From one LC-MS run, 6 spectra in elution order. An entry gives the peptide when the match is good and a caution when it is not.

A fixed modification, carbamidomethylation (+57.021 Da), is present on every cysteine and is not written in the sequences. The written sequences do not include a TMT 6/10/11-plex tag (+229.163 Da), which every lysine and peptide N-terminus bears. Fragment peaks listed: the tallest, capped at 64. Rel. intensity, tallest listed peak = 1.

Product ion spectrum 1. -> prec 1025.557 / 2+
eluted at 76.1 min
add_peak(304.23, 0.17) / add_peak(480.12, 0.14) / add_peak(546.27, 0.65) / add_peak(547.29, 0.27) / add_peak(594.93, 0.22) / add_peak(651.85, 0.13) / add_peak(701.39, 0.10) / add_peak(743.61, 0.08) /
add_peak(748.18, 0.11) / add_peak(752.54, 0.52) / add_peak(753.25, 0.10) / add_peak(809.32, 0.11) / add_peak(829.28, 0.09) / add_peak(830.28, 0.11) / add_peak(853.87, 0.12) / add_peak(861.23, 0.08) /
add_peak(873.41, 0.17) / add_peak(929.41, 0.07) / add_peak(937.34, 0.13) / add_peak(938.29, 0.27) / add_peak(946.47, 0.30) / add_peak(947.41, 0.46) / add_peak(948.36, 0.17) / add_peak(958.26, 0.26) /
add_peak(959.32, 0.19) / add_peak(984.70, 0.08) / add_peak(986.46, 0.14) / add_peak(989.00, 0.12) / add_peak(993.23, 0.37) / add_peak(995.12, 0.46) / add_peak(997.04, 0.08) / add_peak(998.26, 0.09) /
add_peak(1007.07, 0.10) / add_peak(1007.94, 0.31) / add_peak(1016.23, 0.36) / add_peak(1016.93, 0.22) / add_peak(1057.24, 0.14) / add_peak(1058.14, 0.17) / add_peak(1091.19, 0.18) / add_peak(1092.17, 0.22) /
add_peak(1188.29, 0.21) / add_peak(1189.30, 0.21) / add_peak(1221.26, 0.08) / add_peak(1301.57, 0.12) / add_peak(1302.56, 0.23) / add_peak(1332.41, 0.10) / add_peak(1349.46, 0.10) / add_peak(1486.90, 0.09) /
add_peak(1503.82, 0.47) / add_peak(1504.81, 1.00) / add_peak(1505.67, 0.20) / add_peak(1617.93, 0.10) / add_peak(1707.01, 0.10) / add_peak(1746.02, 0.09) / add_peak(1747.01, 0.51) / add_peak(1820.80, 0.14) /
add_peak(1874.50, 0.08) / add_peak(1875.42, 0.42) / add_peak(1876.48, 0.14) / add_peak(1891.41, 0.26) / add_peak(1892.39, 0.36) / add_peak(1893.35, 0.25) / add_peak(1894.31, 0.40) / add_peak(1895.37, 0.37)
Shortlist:
1. NKQEVMISDLEER selected as M+1 (confidence 0.98)
Chemical formula: C81[13C]8H151N21[15N]2O29S
Calculated monoisotopic mass: 2048.0978 Da
Backbone bonds with an ion: 7 of 12
Precursor neutral mass: 2049.099 Da (M+1 peak)
Interpreted peaks:
304.23 y2
546.27 y4
547.29 y4 iso1
594.93 b6++
701.39 b2
748.18 y6
752.54 b9++
829.28 b3
861.23 y7
938.29 b12++
1016.23 precursor-H2O++
1301.57 b7
1486.90 b9-NH3
1503.82 b9
1746.02 b11

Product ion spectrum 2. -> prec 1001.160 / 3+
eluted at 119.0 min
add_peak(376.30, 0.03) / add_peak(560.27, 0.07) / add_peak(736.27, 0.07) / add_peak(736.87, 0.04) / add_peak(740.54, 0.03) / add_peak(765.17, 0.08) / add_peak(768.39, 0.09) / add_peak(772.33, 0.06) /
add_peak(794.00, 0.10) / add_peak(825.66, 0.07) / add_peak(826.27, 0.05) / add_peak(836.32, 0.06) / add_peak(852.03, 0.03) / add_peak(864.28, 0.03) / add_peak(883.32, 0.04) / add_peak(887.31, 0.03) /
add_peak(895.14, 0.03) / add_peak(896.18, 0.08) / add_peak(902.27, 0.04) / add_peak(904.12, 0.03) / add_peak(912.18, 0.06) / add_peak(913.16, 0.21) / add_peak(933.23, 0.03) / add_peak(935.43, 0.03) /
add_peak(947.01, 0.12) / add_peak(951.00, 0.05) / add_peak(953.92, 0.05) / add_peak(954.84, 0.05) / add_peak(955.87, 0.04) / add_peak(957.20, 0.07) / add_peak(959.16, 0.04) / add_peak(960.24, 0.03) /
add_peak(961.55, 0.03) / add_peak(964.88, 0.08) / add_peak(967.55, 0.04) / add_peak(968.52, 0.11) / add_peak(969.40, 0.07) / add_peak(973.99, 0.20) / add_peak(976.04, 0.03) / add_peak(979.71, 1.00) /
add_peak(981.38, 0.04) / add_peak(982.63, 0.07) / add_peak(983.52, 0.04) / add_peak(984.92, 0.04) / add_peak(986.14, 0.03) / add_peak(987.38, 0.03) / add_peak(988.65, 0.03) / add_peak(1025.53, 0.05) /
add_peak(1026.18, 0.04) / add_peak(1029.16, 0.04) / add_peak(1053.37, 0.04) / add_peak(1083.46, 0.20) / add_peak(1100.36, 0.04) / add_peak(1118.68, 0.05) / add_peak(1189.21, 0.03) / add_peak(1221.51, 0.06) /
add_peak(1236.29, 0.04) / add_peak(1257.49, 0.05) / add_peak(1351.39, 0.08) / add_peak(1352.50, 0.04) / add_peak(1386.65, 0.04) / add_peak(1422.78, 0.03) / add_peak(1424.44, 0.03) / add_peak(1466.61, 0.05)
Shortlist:
1. CVFEMPNEN[+0.9840]DKLNDM[+15.9949]EPSK (confidence 0.70)
2. CVFEMPN[+0.9840]ENDKLNDM[+15.9949]EPSK (confidence 0.20)
Localization is not certain.
Precursor neutral mass: 3000.458 Da
Interpreted peaks for the first candidate:
376.30 y1
560.27 y3
765.17 b4
768.39 y9++
836.32 y5
883.32 y11++
896.18 b5
968.52 b12++
1053.37 y14++
1083.46 b14++
1221.51 b16++
1236.29 b8
1351.39 b9
1352.50 b9 iso1
1466.61 b10

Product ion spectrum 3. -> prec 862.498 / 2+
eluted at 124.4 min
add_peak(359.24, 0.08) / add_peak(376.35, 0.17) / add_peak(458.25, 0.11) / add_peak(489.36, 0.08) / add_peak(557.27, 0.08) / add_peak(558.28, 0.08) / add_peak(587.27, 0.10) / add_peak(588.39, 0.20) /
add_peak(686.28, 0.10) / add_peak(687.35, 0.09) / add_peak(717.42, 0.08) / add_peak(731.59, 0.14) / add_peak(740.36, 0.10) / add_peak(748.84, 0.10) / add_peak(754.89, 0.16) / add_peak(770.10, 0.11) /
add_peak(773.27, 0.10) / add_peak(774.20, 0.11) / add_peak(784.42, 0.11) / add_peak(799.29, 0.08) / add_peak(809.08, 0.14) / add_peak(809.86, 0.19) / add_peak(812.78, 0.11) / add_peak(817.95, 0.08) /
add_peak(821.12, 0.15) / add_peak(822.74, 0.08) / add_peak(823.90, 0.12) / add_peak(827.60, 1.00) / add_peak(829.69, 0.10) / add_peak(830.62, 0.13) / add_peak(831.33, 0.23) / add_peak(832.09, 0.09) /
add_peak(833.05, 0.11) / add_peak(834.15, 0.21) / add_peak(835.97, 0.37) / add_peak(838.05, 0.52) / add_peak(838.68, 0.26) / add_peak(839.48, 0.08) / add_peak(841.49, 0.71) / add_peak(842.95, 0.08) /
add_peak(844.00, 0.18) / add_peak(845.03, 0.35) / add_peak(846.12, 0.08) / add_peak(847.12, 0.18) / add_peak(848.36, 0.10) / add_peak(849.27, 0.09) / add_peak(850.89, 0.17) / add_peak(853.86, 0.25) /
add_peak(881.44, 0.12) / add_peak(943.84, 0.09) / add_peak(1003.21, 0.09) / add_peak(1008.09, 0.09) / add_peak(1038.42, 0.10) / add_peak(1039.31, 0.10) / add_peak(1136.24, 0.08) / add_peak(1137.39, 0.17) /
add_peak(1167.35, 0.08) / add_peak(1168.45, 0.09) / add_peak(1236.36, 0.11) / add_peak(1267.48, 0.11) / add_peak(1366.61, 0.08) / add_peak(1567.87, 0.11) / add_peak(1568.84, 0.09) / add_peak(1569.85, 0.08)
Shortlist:
1. Q[+0.9840]VVESAYEVIK (confidence 0.98)
Chemical formula: C73[13C]8H132N14[15N]2O24
Calculated monoisotopic mass: 1722.9809 Da
Backbone bonds with an ion: 8 of 10
Precursor neutral mass: 1722.981 Da
Interpreted peaks:
376.35 y1
458.25 b2
489.36 y2
557.27 b3
588.39 y3
686.28 b4
717.42 y4
773.27 b5
1038.42 y7
1167.35 y8

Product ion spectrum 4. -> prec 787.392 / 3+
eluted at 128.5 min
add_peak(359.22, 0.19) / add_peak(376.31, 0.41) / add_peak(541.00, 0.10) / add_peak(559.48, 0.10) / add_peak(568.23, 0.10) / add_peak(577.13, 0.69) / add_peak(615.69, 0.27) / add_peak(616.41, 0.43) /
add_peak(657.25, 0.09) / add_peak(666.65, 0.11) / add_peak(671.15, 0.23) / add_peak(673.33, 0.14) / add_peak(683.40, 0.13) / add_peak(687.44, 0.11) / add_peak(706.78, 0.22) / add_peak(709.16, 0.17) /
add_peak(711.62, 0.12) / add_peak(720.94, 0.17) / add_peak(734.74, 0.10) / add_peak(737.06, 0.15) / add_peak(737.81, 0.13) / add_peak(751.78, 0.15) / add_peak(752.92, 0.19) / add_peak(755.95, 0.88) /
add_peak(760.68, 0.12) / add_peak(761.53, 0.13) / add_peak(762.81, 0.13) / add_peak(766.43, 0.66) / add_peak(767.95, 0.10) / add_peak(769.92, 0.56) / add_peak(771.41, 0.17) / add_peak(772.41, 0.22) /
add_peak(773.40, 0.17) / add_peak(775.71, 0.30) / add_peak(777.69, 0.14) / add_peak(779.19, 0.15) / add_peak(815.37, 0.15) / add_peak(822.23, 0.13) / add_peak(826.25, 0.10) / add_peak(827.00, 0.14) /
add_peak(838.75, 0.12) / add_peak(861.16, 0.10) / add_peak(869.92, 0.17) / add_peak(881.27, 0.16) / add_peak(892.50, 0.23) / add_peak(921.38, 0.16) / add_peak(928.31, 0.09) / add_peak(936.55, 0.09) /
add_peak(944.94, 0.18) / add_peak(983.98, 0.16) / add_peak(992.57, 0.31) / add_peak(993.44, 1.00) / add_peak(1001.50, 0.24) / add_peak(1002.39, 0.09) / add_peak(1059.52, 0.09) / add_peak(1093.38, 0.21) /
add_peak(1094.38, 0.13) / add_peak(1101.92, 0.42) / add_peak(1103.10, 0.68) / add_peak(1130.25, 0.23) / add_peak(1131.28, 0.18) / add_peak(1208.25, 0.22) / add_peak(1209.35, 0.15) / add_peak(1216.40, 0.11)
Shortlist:
1. ELQSQISDTSVVLSMDNSR with a sodium ion in place of a proton (+21.982 Da) (unlocalised) (confidence 0.90)
Precursor neutral mass: 2359.154 Da
Interpreted peaks:
359.22 b1
376.31 y3
671.15 b10++
673.33 y12++
687.44 b4
709.16 y6
769.92 b12++
815.37 b5
822.23 y7
861.16 b14-H2O++
869.92 b14++
881.27 y16++
921.38 y8
944.94 y17++
993.44 b16++
1001.50 y18++

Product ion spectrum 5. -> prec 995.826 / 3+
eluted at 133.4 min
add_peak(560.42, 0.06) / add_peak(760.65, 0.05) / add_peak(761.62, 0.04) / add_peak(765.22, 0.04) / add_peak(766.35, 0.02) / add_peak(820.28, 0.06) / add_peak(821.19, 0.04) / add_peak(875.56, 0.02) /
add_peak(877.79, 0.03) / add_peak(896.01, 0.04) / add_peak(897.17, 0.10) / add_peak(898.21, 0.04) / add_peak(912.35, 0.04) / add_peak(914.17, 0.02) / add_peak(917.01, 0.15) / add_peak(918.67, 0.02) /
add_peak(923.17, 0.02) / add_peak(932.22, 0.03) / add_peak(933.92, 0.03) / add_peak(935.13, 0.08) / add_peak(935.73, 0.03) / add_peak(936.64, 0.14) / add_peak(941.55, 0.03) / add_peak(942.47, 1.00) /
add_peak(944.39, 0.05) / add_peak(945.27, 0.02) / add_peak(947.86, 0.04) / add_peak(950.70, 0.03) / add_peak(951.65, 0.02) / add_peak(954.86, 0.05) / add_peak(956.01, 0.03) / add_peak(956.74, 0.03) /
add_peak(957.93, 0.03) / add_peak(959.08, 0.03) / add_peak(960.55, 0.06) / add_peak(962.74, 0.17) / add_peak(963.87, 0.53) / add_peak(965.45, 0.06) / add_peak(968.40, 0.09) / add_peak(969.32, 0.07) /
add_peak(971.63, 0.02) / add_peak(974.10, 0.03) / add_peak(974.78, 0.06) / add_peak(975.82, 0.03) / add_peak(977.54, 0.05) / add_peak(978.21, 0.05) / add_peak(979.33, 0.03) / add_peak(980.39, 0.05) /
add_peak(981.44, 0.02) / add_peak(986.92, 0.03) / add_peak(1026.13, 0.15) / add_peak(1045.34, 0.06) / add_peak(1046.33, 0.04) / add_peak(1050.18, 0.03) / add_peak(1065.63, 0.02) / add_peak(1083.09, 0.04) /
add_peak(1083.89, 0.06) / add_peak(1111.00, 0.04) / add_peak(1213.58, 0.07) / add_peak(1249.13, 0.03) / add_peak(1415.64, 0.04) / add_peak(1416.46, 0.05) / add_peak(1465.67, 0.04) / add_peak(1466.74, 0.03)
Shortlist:
1. CVFEMPNENDKLN[+0.9840]DMEPSK (confidence 0.75)
2. CVFEMPNEN[+0.9840]DKLNDMEPSK (confidence 0.15)
Localization is not certain.
Precursor neutral mass: 2984.456 Da
Interpreted peaks for the first candidate:
765.22 b4
820.28 y5
821.19 y5 iso1
875.56 y11++
968.40 b12++
1026.13 b13++
1111.00 y15++
1213.58 b16++
1249.13 y17++

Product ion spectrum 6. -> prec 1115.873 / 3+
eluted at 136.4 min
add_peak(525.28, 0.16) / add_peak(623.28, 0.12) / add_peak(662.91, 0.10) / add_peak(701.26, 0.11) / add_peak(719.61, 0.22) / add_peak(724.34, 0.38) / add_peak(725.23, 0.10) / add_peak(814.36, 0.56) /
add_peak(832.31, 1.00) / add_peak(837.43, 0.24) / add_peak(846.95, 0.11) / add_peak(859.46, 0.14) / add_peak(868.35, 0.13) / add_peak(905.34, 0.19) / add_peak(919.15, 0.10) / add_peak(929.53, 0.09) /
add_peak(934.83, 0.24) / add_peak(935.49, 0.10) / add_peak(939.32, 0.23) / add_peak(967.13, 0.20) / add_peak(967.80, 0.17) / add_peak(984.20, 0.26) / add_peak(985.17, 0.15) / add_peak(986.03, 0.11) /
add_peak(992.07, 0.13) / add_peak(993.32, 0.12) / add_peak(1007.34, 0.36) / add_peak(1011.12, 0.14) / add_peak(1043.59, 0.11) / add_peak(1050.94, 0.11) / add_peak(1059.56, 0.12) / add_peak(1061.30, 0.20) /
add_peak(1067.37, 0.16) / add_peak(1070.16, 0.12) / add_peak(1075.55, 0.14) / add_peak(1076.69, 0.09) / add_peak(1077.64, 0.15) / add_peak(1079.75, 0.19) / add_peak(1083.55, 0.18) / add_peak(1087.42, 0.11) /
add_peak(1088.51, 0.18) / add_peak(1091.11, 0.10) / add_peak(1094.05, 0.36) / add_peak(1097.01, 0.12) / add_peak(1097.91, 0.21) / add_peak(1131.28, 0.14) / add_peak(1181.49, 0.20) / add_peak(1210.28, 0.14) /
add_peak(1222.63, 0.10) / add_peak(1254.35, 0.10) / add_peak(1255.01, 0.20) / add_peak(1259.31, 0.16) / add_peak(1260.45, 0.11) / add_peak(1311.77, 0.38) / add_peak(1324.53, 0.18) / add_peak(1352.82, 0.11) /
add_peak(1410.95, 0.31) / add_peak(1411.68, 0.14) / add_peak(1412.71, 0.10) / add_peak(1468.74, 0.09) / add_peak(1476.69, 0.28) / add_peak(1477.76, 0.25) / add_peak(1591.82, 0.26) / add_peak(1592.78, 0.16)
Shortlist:
1. HSAPGLLSM[+15.9949]ANSGPSTN[+0.9840]GCQFFITCSK selected as M+1 (confidence 0.90)
Chemical formula: C137[13C]8H228N36[15N]2O46S3
Calculated monoisotopic mass: 3343.6041 Da
Backbone bonds with an ion: 13 of 26
Precursor neutral mass: 3344.597 Da (M+1 peak)
Interpreted peaks:
525.28 b3
623.28 y3
662.91 b11++
724.34 y4
725.23 y4 iso1
837.43 y5
846.95 y12++
905.34 b7
934.83 b17++
939.32 y14++
967.80 y15++
1011.12 y16++
1043.59 b19++
1181.49 b21++
1255.01 b22++
1410.95 y24++
1411.68 b12
1412.71 b12 iso1
1468.74 b13
1476.69 y10
1477.76 y10 iso1
1591.82 y11
1592.78 y11 iso1

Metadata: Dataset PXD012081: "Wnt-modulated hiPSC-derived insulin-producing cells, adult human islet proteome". Sample species: Homo sapiens. Sample conditions: run type: fraction series; material: hiPSC-derived pancreatic endocrine cells and adult pancreatic islets (mixed in TMT pool); extract: basic pH reversed-phase peptide fraction. Digestion: trypsin. Acquisition: CID on Orbitrap Fusion. MS2 resolution: low (0.5 m/z tolerance).